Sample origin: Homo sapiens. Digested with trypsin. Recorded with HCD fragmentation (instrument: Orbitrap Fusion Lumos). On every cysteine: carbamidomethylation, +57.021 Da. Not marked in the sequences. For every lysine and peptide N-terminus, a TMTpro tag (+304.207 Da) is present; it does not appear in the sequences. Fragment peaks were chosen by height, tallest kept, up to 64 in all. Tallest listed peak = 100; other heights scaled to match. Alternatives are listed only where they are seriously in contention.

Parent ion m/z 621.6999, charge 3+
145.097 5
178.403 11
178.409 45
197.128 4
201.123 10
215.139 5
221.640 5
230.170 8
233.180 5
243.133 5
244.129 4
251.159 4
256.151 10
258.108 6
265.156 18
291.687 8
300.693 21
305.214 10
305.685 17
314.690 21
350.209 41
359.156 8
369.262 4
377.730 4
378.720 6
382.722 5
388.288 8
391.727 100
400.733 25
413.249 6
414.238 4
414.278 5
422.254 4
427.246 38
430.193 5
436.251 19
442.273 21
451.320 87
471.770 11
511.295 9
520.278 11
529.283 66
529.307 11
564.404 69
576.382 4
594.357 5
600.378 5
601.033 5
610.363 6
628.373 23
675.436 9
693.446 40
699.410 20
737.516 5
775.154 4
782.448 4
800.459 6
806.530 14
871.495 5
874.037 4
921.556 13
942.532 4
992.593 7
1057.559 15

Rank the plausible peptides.
HSVATAADLELK (0.99)

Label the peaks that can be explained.
391.727 = b5-H2O++, 451.320 = y1, 564.404 = y2, 529.283 = b8++, 350.209 = b4++, 693.446 = y3, 427.246 = b6-H2O++, 400.733 = b5++, 628.373 = b3, 314.690 = b3++, 442.273 = b1, 699.410 = b4, 436.251 = b6++, 265.156 = b2++, 305.685 = b3-H2O++, 1057.559 = b8, 806.530 = y4, 921.556 = y5, 529.307 = b2, 471.770 = b7++, 520.278 = b8-H2O++, 256.151 = b2-H2O++, 305.214 = cleaved tag, 675.436 = y3-H2O, 511.295 = b2-H2O, 359.156 = internal TAAD, 992.593 = y6, 610.363 = b3-H2O, 800.459 = b5, 258.108 = internal AAD, 221.640 = b1++, 600.378 = a3, 215.139 = internal LE-CO, 871.495 = b6, 243.133 = internal LE, 414.278 = a1, 782.448 = b5-H2O, 942.532 = b7, 244.129 = internal ATA

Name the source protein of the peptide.
Proteasome adapter and scaffold protein ECM29 (ECPAS, Q5VYK3), residues 274 to 285.

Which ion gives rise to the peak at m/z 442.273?
m/z 442.273 is labelled b1, which refers to the first residue (H), charge 1+.